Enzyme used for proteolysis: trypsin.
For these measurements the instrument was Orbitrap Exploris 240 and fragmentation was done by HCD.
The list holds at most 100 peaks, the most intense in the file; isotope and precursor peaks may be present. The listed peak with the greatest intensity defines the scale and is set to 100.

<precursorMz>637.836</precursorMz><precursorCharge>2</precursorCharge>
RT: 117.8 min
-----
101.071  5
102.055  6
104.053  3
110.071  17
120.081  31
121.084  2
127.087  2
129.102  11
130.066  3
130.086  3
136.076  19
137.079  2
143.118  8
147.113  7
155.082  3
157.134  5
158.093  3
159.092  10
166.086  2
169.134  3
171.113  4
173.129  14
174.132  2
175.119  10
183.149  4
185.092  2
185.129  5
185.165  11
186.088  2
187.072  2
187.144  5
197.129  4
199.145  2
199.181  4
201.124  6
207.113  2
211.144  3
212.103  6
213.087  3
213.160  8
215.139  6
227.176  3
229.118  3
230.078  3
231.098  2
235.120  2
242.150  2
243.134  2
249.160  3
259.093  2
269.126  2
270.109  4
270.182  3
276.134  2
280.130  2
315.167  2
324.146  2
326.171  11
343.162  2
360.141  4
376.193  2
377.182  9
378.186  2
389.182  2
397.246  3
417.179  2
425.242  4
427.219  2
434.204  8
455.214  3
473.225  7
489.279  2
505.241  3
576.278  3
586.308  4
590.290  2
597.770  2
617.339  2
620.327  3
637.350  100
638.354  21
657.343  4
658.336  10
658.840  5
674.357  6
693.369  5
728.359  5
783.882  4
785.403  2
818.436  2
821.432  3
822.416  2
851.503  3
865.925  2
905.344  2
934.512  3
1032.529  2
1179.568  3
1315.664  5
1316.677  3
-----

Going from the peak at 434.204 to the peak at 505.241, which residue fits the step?
The separation is 71.037, consistent with alanine (A) at residue mass 71.037.

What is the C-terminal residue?
It is phenylalanine (F).

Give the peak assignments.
[(166.086, "y1 +F"), (280.130, "y2 +N"), (377.182, "y3 +P"), (434.204, "y4 +G"), (505.241, "y5 +A"), (576.278, "y6 +A"), (215.139, "b2 +LT"), (473.225, "b4 +EE"), (586.308, "b5 +I"), (417.179, "y4-NH3"), (197.129, "b2-H2O"), (326.171, "b3-H2O"), (455.214, "b4-H2O"), (187.144, "a2"), (269.126, "GPN internal"), (360.141, "TEE internal"), (102.055, "immonium E"), (120.081, "immonium F"), (121.084, "immonium F isotope"), (378.186, "y3 isotope")]

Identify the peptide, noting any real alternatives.
LTEEILAAGPNF
Assignment confidence: 99%

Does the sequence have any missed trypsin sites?
Missed sites: 0.

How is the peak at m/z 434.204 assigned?
m/z 434.204: y4, the last 4 residues (GPNF), charge 1+.

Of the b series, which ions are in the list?
b2, b4 and b5.